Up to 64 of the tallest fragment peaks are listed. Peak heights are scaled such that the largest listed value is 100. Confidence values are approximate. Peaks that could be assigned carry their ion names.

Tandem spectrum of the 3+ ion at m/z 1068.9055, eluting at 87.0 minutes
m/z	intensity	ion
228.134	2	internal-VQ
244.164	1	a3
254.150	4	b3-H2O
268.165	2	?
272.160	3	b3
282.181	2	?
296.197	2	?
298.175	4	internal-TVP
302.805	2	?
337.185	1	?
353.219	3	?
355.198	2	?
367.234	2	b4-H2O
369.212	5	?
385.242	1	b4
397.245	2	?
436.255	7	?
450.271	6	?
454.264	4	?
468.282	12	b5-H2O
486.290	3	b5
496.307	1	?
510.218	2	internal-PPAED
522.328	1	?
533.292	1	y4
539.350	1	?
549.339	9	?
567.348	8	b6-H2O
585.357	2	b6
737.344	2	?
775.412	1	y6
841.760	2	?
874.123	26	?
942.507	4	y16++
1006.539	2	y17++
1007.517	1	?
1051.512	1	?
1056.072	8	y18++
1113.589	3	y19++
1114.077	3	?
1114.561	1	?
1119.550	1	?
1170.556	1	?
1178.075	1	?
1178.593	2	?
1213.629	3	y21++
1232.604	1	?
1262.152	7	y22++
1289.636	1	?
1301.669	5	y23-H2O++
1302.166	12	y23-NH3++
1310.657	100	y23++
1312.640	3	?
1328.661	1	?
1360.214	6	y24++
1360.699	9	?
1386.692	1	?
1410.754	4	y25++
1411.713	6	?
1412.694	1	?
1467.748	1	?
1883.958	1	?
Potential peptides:
  VATLTVPPAEDVQPSAQQLELLELEMRAR: fairly high, 90%
Modified residues: none; Chemical formula: C139H234N38O46S; Error: +2.7 ppm; Intensity explained: 63%; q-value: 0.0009; Precursor neutral mass: 3203.695 Da

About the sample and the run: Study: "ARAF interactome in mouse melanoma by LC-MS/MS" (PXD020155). Derived from Mus musculus. Recorded for this sample: strain: NRAS-mutated mouse melanoma cells; material: cultured melanoma cells; medium: HAM F-12 with 10% fetal bovine serum; extract: anti-ARAF immunoprecipitation, on-bead tryptic digest. enzyme=trypsin. The mass spectrometer used was Q Exactive HF-X, with HCD as the fragmentation method.